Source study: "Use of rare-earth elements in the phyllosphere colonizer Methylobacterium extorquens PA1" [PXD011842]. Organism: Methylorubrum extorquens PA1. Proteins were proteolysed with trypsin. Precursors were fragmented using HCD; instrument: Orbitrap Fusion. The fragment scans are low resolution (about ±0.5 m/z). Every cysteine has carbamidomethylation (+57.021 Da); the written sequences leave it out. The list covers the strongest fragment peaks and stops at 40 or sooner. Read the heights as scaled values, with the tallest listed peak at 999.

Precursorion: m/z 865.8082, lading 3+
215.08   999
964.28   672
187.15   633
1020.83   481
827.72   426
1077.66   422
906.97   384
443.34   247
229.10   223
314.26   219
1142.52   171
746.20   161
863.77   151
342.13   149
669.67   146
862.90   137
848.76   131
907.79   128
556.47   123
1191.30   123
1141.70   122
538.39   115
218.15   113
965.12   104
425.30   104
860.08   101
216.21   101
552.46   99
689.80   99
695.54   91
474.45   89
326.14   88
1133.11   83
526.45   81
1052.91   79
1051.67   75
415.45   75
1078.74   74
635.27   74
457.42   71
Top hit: TLVELLDSAYYLYAPRPLALDAK
Probability correct: 99%
Not ruled out: none
PTMs: none
Chemical formula: C122H191N27O35
Calculated mass: 2594.3996 Da
Precursor error: +1.2 ppm
Share of listed intensity explained: 70%
Bond coverage: 12 of 22
Species: Methylorubrum extorquens
Observed mass: 2594.403 Da
Assigned peaks:
  215.08 b2
  964.28 y17++
  187.15 a2
  1020.83 y18++
  827.72 y14++
  906.97 y16++
  443.34 b4
  314.26 b3
  746.20 y13++
  669.67 b6
  862.90 y15++
  556.47 b5
  1191.30 y21++
  1141.70 y20++
  538.39 b5-H2O
  218.15 y2
  425.30 b4-H2O
  860.08 prec-H2O+++
  526.45 y10++
  1051.67 y10
  415.45 a4
  635.27 b11++